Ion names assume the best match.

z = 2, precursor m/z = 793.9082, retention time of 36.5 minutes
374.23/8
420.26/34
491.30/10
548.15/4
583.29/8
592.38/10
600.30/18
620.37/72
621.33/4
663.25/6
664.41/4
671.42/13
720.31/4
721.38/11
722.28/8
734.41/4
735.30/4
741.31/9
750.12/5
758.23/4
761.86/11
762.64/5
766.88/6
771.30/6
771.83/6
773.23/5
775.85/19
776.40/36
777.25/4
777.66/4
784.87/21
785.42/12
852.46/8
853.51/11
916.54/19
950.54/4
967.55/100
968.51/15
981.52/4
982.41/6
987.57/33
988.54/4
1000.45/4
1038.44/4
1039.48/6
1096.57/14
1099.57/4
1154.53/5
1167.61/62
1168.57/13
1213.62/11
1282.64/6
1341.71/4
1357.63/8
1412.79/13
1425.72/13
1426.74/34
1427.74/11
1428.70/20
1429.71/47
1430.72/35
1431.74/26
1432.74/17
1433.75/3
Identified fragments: {"y3+": 374.23, "y5+": 600.30, "y6+": 671.42, "y9+": 967.55, "y10+": 1096.57, "y11+": 1167.61, "b1+": 420.26, "b2+": 491.30, "b3+": 620.37, "b6+": 916.54, "b7+": 987.57, "b9+": 1213.62, "b10+": 1341.71, "b11+": 1412.79, "y5-NH3+": 583.29, "y8-H2O+": 852.46, "y8-NH3+": 853.51, "y9-NH3+": 950.54, "a3+": 592.38, "parent-H2O++": 784.87, "b3+ M+1": 621.33, "y9+ M+1": 968.51, "b7+ M+1": 988.54, "y11+ M+1": 1168.57}
Best candidate: (+304.21)-DAEPAQAPEQAR (prob. 0.99)
Modified residues: a TMTpro tag on the N-terminus
Error: -0.2 ppm
Share of listed intensity explained: 54%
Bonds covered: 8 of 11
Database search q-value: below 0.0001
Organism: Streptomyces formicae
Neutral mass: 1585.802 Da

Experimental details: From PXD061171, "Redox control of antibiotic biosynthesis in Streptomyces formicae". Sample origin: Streptomyces formicae. The protease used was trypsin. Recorded with CID fragmentation (instrument: Orbitrap Eclipse). Fragments were measured at unit resolution, so match them within 0.5 m/z.